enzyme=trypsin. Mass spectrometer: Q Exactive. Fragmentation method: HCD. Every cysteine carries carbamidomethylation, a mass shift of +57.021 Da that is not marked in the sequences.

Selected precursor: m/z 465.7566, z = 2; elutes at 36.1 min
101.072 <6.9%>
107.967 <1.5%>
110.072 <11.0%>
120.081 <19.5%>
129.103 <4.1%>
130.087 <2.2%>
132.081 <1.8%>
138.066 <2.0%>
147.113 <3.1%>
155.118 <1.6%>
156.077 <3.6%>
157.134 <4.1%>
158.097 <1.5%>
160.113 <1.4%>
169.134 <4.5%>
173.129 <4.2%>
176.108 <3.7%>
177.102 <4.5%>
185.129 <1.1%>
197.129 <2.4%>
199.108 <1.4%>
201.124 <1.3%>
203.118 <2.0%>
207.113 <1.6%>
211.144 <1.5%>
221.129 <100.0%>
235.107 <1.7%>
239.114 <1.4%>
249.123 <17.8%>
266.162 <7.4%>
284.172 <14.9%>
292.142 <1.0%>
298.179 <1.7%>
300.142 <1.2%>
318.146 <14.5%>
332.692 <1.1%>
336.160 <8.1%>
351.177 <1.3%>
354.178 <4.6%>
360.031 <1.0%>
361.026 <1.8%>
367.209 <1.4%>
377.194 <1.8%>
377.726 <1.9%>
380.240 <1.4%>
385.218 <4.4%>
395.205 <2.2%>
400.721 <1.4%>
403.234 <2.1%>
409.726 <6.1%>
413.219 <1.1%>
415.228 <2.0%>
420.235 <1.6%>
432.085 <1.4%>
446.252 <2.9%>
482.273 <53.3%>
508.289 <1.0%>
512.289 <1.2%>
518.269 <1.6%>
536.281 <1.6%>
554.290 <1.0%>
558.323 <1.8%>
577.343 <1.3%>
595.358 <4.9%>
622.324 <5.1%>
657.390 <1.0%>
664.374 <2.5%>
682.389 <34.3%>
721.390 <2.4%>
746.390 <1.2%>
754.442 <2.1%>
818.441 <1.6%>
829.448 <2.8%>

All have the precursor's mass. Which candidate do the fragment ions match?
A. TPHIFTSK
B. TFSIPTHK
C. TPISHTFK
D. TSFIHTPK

Option B.

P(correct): 0.99
Peaks accounted for: 110.07 -> immonium H, 120.08 -> immonium F, 129.10 -> y1-H2O, 130.09 -> y1-NH3, 147.11 -> y1, 173.13 -> int SI-CO, 199.11 -> int PT, 201.12 -> int SI, 207.11 -> int FS-CO, 211.14 -> int IP, 221.13 -> a2, 235.11 -> int FS, 239.11 -> int TH, 249.12 -> b2, 266.16 -> y2-H2O, 284.17 -> y2, 298.18 -> y5 2+, 318.15 -> b3-H2O, 332.69 -> y6-H2O 2+, 336.16 -> b3, 367.21 -> y3-H2O, 385.22 -> y3, 415.23 -> y7 2+, 482.27 -> y4, 577.34 -> y5-H2O, 595.36 -> y5, 664.37 -> y6-H2O, 682.39 -> y6, 829.45 -> y7